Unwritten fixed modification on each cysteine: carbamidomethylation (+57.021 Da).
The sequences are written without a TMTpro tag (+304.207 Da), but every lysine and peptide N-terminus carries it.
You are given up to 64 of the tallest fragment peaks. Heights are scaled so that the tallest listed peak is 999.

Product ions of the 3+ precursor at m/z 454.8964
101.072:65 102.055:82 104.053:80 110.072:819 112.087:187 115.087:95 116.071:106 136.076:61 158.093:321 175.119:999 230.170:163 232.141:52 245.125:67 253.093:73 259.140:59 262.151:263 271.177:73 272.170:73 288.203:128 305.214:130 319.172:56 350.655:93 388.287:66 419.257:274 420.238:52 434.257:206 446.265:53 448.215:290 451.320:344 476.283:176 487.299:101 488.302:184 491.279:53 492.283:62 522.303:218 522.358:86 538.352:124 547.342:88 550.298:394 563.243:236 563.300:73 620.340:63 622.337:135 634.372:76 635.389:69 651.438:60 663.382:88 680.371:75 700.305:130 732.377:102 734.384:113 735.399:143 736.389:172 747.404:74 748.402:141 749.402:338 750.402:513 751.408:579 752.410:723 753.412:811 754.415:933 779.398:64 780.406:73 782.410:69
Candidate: GGMIHDGESR
P(correct): 99%
Competing matches: -
PTMs: only the fixed ones
Chemical formula: C49[13C]7H92N16[15N]2O19S
Calculated monoisotopic mass: 1361.6682 Da
Intensity explained: 37%
Bonds covered: 7 of 9
Neutral mass: 1361.667 Da
Fragment annotation: y1 +R at 175.119; y2 +S at 262.151; y4 +GE at 448.215; y5 +D at 563.243; y6 +H at 700.305; y6++ at 350.655; b2 +GG at 419.257; b3 +M at 550.298; b4 +I at 663.382; y1-NH3 at 158.093; y2-NH3 at 245.125; a3 at 522.303; a4 at 635.389; imm. E at 102.055; imm. M at 104.053; imm. H at 110.072; imm. R-NH3 at 112.087; tag ion at 305.214

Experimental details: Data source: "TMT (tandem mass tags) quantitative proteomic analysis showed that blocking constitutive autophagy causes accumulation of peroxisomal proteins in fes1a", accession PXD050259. The specimen is from Arabidopsis thaliana. Sample conditions: material: seedlings; medium: MS solid medium. Proteins were proteolysed with trypsin. Fragmentation by HCD; spectra measured on Q Exactive HF.